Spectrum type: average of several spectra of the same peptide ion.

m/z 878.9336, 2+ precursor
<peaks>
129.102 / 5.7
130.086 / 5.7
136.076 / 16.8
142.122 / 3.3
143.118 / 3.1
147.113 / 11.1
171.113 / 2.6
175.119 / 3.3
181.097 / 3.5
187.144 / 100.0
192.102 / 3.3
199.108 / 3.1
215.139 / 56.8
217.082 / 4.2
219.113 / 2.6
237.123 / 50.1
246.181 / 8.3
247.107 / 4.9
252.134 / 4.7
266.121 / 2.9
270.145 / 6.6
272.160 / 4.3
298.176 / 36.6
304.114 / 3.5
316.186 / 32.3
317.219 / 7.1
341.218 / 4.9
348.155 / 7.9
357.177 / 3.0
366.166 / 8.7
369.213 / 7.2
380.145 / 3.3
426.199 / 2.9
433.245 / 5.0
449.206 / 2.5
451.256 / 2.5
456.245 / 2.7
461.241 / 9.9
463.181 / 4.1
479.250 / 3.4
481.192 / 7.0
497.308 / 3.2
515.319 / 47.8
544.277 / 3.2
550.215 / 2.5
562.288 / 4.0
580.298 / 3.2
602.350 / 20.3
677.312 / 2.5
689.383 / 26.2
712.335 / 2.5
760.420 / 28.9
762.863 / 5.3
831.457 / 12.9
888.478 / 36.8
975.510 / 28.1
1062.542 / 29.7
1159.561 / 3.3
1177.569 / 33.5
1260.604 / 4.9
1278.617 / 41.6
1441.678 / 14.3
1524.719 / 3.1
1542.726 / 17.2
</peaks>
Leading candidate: TITYTDSSGAASSPTAVK
Est. probability: 99%
Chemical formula: C74H121N19O30 | Explained intensity: 88% | Backbone bonds with an ion: 15 of 17 | Order not shown by the fragments: T1-I2, P14-T15
Fragment annotation: 147.113 [y1 +K], 246.181 [y2 +V], 317.219 [y3 +A], 515.319 [y5 +PT], 602.350 [y6 +S], 689.383 [y7 +S], 760.420 [y8 +A], 831.457 [y9 +A], 888.478 [y10 +G], 975.510 [y11 +S], 1062.542 [y12 +S], 1177.569 [y13 +D], 1278.617 [y14 +T], 1441.678 [y15 +Y], 1542.726 [y16 +T], 215.139 [b2 +TI], 316.186 [b3 +T], 479.250 [b4 +Y], 580.298 [b5 +T], 129.102 [y1-H2O], 130.086 [y1-NH3], 497.308 [y5-H2O], 1159.561 [y13-H2O], 1260.604 [y14-H2O], 712.335 [y15-H2O^2], 1524.719 [y16-H2O], 762.863 [y16-H2O^2], 298.176 [b3-H2O], 461.241 [b4-H2O], 562.288 [b5-H2O], 677.312 [b6-H2O], 187.144 [a2], 451.256 [a4], 143.118 [internal AV-CO], 171.113 [internal AV], 181.097 [internal PT-H2O], 199.108 [internal PT], 217.082 [internal TD], 252.134 [internal PTA-H2O], 270.145 [internal PTA], 272.160 [internal TAV], 304.114 [internal TDS], 348.155 [internal TYT-H2O], 357.177 [internal SPTA], 366.166 [internal TYT], 369.213 [internal PTAV], 380.145 [internal YTD], 481.192 [internal TYTD], 136.076 [imm Y]

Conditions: Sample species: Escherichia coli. Fragmented using HCD.